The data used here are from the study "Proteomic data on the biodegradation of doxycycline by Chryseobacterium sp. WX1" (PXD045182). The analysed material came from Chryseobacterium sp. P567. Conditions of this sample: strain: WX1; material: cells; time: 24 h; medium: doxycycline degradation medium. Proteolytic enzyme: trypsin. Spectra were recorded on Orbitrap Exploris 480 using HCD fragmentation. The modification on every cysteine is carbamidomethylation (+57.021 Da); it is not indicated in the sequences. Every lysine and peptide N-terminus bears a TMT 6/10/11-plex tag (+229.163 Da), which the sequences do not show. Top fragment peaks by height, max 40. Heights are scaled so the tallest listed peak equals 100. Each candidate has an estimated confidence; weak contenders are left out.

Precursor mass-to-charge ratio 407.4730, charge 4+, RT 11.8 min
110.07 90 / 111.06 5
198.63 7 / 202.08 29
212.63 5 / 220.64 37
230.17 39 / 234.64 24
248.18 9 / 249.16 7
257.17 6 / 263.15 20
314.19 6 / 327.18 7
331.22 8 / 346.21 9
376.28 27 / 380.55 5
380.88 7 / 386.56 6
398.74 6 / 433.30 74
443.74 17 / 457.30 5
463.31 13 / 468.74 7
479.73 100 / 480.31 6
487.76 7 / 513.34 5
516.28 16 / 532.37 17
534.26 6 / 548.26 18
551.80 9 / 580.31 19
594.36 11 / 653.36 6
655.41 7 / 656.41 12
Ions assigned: imm(H) = 110.07, intact tag = 230.17, b_2(2+) = 234.64, b_3(2+) = 263.15, b_5(2+) = 327.18, b_1 = 331.22, y_1 = 376.28, y_2 = 433.30, b_8(2+) = 479.73, y_7(2+) = 487.76, y_8(2+) = 516.28, y_3 = 532.37, b_9(2+) = 548.26, y_9(2+) = 551.80, y_10(2+) = 580.31, b_5 = 653.36
Leading candidate: THGAGPADHVGK with a sodium ion in place of a proton (+21.982 Da); the site is not settled (high)
Protein match: Catalase-peroxidase (katG, A0A411DK29)
Protein positions: 295-306
Observed mass: 1625.863 Da